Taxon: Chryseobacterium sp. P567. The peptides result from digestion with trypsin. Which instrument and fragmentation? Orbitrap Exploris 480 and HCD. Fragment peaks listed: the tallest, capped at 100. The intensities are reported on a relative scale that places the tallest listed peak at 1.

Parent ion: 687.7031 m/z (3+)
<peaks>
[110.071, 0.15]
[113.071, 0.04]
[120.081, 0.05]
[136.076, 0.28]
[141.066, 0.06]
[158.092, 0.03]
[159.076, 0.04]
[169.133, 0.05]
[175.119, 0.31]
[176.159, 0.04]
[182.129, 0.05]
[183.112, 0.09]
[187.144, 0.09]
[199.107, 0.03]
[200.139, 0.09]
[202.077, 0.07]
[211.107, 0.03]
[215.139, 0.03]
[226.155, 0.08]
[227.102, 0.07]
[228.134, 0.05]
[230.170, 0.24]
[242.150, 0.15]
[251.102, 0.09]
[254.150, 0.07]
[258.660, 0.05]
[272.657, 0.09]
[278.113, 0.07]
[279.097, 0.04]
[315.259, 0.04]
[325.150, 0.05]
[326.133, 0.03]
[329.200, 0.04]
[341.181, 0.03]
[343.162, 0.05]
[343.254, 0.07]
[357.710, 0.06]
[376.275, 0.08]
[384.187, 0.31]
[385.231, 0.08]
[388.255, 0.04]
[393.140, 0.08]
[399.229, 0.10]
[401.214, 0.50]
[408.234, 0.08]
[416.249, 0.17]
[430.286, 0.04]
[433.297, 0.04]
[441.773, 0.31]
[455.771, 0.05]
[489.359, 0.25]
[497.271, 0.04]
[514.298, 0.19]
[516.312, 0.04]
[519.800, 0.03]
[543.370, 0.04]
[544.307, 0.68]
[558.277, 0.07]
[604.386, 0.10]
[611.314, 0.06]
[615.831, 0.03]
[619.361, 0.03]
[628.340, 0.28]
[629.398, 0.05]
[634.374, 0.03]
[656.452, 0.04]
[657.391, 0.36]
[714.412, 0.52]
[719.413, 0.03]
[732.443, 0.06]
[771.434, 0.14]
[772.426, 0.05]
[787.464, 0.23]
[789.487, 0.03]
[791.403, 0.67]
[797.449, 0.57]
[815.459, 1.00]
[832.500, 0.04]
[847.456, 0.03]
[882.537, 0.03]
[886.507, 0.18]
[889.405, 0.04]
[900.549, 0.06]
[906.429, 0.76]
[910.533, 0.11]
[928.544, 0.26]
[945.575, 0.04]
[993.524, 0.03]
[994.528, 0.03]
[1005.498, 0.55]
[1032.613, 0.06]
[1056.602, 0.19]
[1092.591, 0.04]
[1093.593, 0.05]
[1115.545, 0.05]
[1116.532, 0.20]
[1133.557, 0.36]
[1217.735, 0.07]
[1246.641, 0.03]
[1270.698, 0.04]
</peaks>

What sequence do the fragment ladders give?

Precursor: m/z 687.7031; charge: 3+; neutral mass: 2060.087 Da.

Starting from water plus a proton (19.018), the y series reads from the C-terminus:
y1 175.119: +156.101 = R
y3 401.214: +226.095 = possibly E + P
y4 514.298: +113.084 = L/I
y5 628.340: +114.042 = N
y6 791.403: +163.063 = Y
y7 906.429: +115.026 = D
y8 1005.498: +99.069 = V
y9 1133.557: +128.059 = Q
y10 1246.641: +113.084 = L/I
Step from the last y ion to MH+: 814.45 = a stretch of undetermined residues

Take a proton (1.007) as the start and read the b series from the N-terminus:
b1 416.249: +415.242 = W with the terminal +229.16
b2 544.307: +128.058 = Q
b3 657.391: +113.084 = L/I
b4 714.412: +57.021 = G
b5 815.459: +101.047 = T
b6 928.544: +113.085 = L/I
b7 1056.602: +128.058 = Q
b9 1270.698: +214.096 = possibly D + V

Result: [+229.1629]-WQLGTLQVDYNL<226.095>R, incomplete where a mass is shown. Each L may be isoleucine.

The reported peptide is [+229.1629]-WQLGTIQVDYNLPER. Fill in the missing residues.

Gap 226.095 -> PE (226.095)
The whole peptide comes to 2060.089 Da, against 2060.087 measured.

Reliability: confident, 99%
What each peak is: 136.076 Imm-Y; 141.066 int. GT-H2O; 158.092 y1-NH3; 159.076 int. GT; 175.119 y1; 187.144 int. TI-CO; 199.107 int. PE-CO; 200.139 int. QV-CO; 215.139 int. TI; 227.102 int. PE; 228.134 int. QV; 230.170 whole tag; 242.150 int. QL; 251.102 int. DY-CO; 278.113 int. YN; 279.097 int. DY; 343.162 int. QVD; 384.187 y3-NH3; 388.255 a1; 393.140 int. DYN; 401.214 y3; 416.249 b1; 497.271 y4-NH3; 514.298 y4; 516.312 a2; 544.307 b2; 558.277 y9-H2O++; 611.314 y5-NH3; 628.340 y5; 629.398 a3; 657.391 b3; 714.412 b4; 787.464 a5; 791.403 y6; 797.449 b5-H2O; 815.459 b5; 889.405 y7-NH3; 900.549 a6; 906.429 y7; 910.533 b6-H2O; 928.544 b6; 1005.498 y8; 1056.602 b7; 1115.545 y9-H2O; 1116.532 y9-NH3; 1133.557 y9; 1246.641 y10; 1270.698 b9